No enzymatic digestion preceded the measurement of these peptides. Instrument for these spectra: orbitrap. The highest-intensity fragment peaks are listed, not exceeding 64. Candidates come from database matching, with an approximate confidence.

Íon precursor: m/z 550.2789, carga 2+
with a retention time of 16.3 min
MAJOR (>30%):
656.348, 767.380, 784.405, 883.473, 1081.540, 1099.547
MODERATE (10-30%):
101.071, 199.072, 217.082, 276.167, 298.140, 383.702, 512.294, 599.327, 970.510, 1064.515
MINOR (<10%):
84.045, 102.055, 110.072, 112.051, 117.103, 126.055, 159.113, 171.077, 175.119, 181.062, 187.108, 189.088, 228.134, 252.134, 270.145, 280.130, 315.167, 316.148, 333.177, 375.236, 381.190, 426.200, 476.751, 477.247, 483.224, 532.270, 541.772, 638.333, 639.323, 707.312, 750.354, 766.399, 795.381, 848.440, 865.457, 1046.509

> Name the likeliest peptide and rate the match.
ESVQGSHVTR (prob. 99%)

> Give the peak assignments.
[(656.348, "y6"), (784.405, "y7"), (767.380, "y7-NH3"), (1099.547, "p"), (883.473, "y8"), (199.072, "b2-H2O"), (298.140, "b3-H2O"), (512.294, "y4"), (599.327, "y5"), (217.082, "b2"), (276.167, "y2"), (970.510, "y9"), (383.702, "y7-H2O++"), (101.071, "Imm-Q"), (375.236, "y3"), (175.119, "y1"), (228.134, "VQ internal"), (189.088, "a2"), (315.167, "SVQ internal"), (159.113, "SV-CO internal"), (766.399, "y7-H2O"), (84.045, "Imm-E-H2O"), (707.312, "b7-H2O"), (102.055, "a1"), (316.148, "b3"), (477.247, "y9-NH3++"), (187.108, "SV internal"), (639.323, "y6-NH3"), (638.333, "y6-H2O"), (483.224, "b5-H2O"), (426.200, "b4-H2O"), (541.772, "p-NH3++"), (110.072, "Imm-H"), (381.190, "GSHV internal"), (865.457, "y8-H2O"), (476.751, "y9-H2O++")]

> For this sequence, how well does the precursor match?
The mass error is +1.3 ppm, as the calculated m/z is 550.2782.

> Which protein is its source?
SEC14-like protein 1 (SEC14L1, Q92503), residues 618 to 627.

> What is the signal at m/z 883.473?
That peak, m/z 883.473, is y8: the last 8 residues (VQGSHVTR), charge 1+.